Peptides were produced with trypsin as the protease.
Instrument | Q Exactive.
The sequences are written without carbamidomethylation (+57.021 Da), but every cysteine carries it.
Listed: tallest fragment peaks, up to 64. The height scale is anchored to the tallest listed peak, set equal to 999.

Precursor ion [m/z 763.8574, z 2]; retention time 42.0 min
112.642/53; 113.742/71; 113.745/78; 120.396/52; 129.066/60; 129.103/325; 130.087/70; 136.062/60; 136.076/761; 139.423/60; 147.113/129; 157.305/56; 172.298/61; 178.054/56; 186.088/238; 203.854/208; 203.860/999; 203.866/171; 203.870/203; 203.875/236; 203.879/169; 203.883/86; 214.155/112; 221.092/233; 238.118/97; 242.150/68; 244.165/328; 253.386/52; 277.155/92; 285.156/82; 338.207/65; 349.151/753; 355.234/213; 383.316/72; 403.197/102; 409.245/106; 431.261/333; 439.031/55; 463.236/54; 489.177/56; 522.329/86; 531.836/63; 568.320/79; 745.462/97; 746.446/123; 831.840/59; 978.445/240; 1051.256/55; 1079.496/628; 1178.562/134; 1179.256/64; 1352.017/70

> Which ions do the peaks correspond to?
y1 at 147.11; y5 at 431.26; y6 at 568.32; y9 at 978.45; y10 at 1079.50; y11 at 1178.56; b2 at 221.09; b3 at 349.15; y1-H2O at 129.10; y1-NH3 at 130.09; internal-GQV at 285.16; Y immonium at 136.08

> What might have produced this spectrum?
YGQVTSCYHGLGGK [0.99]